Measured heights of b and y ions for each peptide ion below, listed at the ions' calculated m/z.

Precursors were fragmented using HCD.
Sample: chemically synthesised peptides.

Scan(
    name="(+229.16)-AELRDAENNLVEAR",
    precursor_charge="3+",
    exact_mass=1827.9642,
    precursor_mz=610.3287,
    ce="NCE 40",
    masses=[246.156, 621.817, 175.119, 430.250, 678.359, 407.735, 701.394, 474.267, 564.796, 727.894, 587.351, 815.437, 301.207, 543.334, 375.199, 507.775, 700.368, 350.221, 792.415, 1015.517, 1130.544, 827.934, 944.480],
    heights=[100, 78, 51, 37, 29, 21, 20, 18, 17, 16, 15, 15, 14, 14, 13, 13, 13, 9, 9, 9, 8, 7, 5],
    assignment=["y2", "b9++", "y1", "b2", "b10++", "b5++", "y6", "y4", "b8++", "b11++", "y5", "y7", "b1", "b3", "y3", "b7++", "y12++", "b4++", "b12++", "y9", "y10", "b13++", "y8"]
)

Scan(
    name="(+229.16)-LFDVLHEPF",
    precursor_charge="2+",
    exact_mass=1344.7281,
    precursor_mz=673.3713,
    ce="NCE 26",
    masses=[542.305, 1083.604, 263.139, 817.502, 477.784, 954.561, 704.418, 590.832, 605.350, 166.086, 392.182, 529.241, 741.393],
    heights=[100, 48, 41, 35, 34, 17, 9, 8, 8, 5, 3, 3, 2],
    assignment=["b7++", "b7", "y2", "b5", "b6++", "b6", "b4", "b8++", "b3", "y1", "y3", "y4", "y6"]
)

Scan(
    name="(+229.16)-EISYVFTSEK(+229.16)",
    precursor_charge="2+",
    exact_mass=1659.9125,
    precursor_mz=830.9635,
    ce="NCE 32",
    masses=[359.213, 821.461, 840.466, 376.276, 472.297, 1189.630, 722.392, 693.398, 559.329, 939.535, 968.529, 592.350, 1302.714, 1102.598, 1069.577, 505.318, 1285.651, 1156.609],
    heights=[100, 91, 88, 76, 67, 66, 65, 56, 55, 49, 40, 38, 37, 28, 21, 20, 15, 7],
    assignment=["b1", "b5", "y5", "y1", "b2", "y8", "b4", "y4", "b3", "y6", "b6", "y3", "y9", "y7", "b7", "y2", "b9", "b8"]
)

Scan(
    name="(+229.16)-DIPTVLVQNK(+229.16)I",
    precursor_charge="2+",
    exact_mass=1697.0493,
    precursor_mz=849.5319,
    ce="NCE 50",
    masses=[345.197, 458.281, 656.382, 555.334, 755.450, 489.360, 603.403, 731.461, 830.530, 868.534],
    heights=[100, 17, 7, 4, 4, 3, 3, 2, 2, 2],
    assignment=["b1", "b2", "b4", "b3", "b5", "y2", "y3", "y4", "y5", "b6"]
)

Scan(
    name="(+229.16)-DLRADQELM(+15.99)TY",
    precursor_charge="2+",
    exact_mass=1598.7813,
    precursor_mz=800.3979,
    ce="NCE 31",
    masses=[529.277, 585.819, 400.727, 659.337, 345.197, 283.129, 1057.548, 1170.632, 709.861, 182.081, 1255.599, 464.756, 430.164, 928.505, 614.382, 458.281, 1317.667],
    heights=[100, 96, 81, 65, 47, 40, 34, 28, 24, 22, 15, 12, 8, 8, 7, 6, 6],
    assignment=["b7++", "b8++", "b5++", "b9++", "b1", "y2", "b7", "b8", "b10++", "y1", "y10", "b6++", "y3", "b6", "b3", "b2", "b9"]
)

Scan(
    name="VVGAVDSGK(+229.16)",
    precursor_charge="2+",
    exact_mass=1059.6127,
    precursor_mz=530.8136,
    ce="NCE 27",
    masses=[635.356, 327.203, 734.425, 520.329, 862.483, 433.297, 256.166, 199.144, 426.271, 376.276, 431.745, 481.279, 367.716, 541.298, 805.462],
    heights=[100, 55, 45, 39, 39, 26, 25, 22, 16, 10, 8, 8, 6, 6, 5],
    assignment=["y4", "b4", "y5", "y3", "y7", "y2", "b3", "b2", "b5", "y1", "y7++", "y8++", "y5++", "b6", "y6"]
)